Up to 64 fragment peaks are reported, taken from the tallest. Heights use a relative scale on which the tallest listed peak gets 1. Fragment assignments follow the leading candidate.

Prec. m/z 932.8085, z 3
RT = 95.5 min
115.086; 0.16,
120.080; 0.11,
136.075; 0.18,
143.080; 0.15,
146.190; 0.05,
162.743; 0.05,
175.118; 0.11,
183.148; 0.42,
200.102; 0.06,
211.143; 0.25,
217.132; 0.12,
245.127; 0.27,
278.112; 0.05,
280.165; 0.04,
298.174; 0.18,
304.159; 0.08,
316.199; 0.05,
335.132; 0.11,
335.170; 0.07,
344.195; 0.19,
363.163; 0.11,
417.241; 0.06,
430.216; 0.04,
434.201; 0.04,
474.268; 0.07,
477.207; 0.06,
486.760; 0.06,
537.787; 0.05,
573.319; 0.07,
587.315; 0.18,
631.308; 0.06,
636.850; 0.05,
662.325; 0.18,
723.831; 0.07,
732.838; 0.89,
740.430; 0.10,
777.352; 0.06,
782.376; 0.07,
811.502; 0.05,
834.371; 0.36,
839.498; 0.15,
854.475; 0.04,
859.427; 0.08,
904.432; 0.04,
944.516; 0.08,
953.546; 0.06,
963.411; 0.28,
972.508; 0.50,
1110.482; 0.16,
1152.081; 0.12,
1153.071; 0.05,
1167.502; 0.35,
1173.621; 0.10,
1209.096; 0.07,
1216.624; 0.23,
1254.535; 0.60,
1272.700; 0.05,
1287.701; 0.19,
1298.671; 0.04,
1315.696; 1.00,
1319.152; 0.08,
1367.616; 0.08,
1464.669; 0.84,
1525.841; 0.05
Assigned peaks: imm(F) (120.080); imm(Y) (136.075); y1 (175.118); b2-NH3 (211.143); int PF-CO (217.132); int PF (245.127); int YN (278.112); int PIS-H2O (280.165); int PIS (298.174); y2 (304.159); int GYN (335.132); int PFV (344.195); y3 (417.241); b8-NH3 2+ (430.216); int VGYN (434.201); b9-NH3 2+ (486.760); int PISGFE (631.308); y5 (662.325); y13-H2O 2+ (723.831); y13 2+ (732.838); y6 (777.352); y14 2+ (782.376); y7 (834.371); b8-NH3 (859.427); y16 2+ (904.432); y8 (963.411); b9-NH3 (972.508); y9 (1110.482); y10 (1167.502); b11-NH3 (1216.624); y11 (1254.535); b12-NH3 (1315.696); y12 (1367.616); y13 (1464.669); b14-NH3 (1525.841)
Best hit: KVGYNADKIPFVPISGFEGDNMIER 99%
PTMs: none | Precursor mass error: +3.0 ppm | Matched intensity: 74% | Cleavages seen: 14 of 24 | Neutral mass: 2795.404 Da

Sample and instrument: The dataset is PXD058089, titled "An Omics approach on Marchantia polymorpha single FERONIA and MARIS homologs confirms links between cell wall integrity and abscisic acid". Species of origin: Marchantia polymorpha. Experimental condition: run type: fraction series; material: thallus with rhizoids; pooled conditions: Tak-1, Tak-2, Mpfer-1, Mpmri-1; extract: strong cation exchange fractionation; fraction: SCX fraction 7. Proteins were digested with trypsin. MS/MS on Q Exactive Plus, fragmentation by HCD.